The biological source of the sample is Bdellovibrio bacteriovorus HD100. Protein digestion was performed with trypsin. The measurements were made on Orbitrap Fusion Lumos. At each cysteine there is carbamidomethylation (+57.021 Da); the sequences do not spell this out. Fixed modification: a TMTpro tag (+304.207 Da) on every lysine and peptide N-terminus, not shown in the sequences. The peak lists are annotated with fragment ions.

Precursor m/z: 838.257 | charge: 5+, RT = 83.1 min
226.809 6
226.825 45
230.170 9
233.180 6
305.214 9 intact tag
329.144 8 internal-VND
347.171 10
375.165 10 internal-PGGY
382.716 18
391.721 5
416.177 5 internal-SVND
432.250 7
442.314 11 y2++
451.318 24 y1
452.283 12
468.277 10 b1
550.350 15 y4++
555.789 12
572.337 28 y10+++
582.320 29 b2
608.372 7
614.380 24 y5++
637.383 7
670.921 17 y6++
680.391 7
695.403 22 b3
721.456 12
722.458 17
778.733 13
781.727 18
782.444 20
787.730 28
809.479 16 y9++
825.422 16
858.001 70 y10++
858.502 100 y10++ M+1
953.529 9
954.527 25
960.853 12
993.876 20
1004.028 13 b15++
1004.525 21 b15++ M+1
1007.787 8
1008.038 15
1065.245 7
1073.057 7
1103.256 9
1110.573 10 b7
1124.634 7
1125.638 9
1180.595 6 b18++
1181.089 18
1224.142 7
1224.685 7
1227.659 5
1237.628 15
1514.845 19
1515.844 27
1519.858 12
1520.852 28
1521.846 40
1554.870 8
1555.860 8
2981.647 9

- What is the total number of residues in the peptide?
  Number of residues: 29.

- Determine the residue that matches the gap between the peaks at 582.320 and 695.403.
  They sit 113.083 apart, and that matches leucine or isoleucine (L/I) (residue mass 113.084).

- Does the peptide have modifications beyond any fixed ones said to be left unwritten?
  None.

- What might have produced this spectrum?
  {"YNISVNDVVDAIRNEHSELPGGYIQTDKK": "99%"}